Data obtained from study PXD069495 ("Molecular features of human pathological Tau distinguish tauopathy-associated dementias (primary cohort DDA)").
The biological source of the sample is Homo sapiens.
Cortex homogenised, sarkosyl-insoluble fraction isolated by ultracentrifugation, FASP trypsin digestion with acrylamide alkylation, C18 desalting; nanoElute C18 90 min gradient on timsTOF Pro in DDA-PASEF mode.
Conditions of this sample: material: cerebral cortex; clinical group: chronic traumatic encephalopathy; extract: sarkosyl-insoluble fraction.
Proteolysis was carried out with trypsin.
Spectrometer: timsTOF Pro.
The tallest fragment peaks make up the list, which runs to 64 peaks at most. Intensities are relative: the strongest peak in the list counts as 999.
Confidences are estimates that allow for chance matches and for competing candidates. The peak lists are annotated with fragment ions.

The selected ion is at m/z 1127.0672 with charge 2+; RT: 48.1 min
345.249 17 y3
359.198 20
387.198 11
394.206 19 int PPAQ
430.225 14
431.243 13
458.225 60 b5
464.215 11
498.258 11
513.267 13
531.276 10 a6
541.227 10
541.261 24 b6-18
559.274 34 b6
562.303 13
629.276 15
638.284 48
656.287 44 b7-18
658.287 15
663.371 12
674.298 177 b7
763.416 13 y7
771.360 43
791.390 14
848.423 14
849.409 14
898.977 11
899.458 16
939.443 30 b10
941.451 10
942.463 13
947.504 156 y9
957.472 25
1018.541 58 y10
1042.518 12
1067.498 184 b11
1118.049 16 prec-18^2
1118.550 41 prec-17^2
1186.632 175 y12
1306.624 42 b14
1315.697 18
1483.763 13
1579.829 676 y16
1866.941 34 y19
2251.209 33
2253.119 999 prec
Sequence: GSELATDPPAQPAAPSTTSEVVK
Posterior probability: 99%
Alternative assignments: -
Modified residues: none
Chemical formula: C96H157N25O37
Precursor error: +1.2 ppm
Intensity explained: 86%
Cleavages seen: 10 of 22
Protein match: Membrane-associated phosphatidylinositol transfer protein 1 (PITPNM1, O00562)
Location: 805-827
Organism: Homo sapiens
Measured neutral mass: 2252.120 Da
Order taken from the database: G1-L4, P8-A10, P12-A13, P15-S16, T17-E20, V21-K23